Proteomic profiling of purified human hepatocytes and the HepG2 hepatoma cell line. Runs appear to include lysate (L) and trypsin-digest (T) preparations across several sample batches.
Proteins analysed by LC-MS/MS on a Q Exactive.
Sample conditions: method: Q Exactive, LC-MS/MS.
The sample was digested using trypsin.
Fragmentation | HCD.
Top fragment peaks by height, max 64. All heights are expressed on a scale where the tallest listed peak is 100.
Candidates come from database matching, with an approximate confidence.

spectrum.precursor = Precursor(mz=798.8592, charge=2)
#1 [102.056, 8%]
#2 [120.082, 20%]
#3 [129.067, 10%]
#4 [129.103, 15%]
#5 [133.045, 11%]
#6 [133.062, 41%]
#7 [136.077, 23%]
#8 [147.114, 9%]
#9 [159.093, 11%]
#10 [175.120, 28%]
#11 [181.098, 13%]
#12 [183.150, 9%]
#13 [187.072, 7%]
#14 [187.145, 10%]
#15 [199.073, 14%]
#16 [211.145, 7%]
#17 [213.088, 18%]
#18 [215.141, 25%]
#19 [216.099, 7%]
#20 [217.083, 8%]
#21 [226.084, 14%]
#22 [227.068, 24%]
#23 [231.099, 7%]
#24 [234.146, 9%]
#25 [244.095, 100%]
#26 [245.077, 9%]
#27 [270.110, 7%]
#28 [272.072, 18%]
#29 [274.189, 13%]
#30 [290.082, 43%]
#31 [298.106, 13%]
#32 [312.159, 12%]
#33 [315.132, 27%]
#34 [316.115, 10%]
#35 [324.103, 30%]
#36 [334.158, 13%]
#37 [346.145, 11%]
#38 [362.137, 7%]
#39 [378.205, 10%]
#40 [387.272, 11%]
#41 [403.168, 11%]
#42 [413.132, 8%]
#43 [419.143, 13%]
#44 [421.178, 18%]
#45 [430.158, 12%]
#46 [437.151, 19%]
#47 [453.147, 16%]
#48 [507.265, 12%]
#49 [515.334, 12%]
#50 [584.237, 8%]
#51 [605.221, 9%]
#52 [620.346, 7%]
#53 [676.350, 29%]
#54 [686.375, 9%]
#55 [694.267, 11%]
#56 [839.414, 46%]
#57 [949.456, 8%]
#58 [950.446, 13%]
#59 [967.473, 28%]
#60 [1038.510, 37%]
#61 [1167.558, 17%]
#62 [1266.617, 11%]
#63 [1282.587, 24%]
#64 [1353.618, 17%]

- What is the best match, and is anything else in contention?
  DQADEAQYC(cam)Q(deam)LVR
Reliability: 0.99

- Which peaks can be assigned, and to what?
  [(244.10, "b2"), (839.41, "y6"), (290.08, "C(cam)Q(deam) internal"), (1038.51, "y8"), (324.10, "YC(cam) internal"), (676.35, "y5"), (967.47, "y7"), (175.12, "y1"), (315.13, "b3"), (1282.59, "y10"), (227.07, "b2-NH3"), (136.08, "Imm-Y"), (1167.56, "y9"), (1353.62, "y11"), (453.15, "YC(cam)Q(deam) internal"), (226.08, "b2-H2O"), (274.19, "y2"), (298.11, "b3-NH3"), (950.45, "y7-NH3"), (430.16, "b4"), (133.05, "Imm-C(cam)"), (403.17, "C(cam)Q(deam)L internal"), (387.27, "y3"), (316.12, "ADE internal"), (245.08, "DE internal"), (413.13, "b4-NH3"), (102.06, "Imm-E"), (217.08, "DE-CO internal"), (216.10, "a2"), (187.07, "AD internal")]

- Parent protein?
  Branched-chain alpha-ketoacid dehydrogenase kinase (BCKDK, O14874), residues 144 to 156.

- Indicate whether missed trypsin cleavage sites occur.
  Count: 0.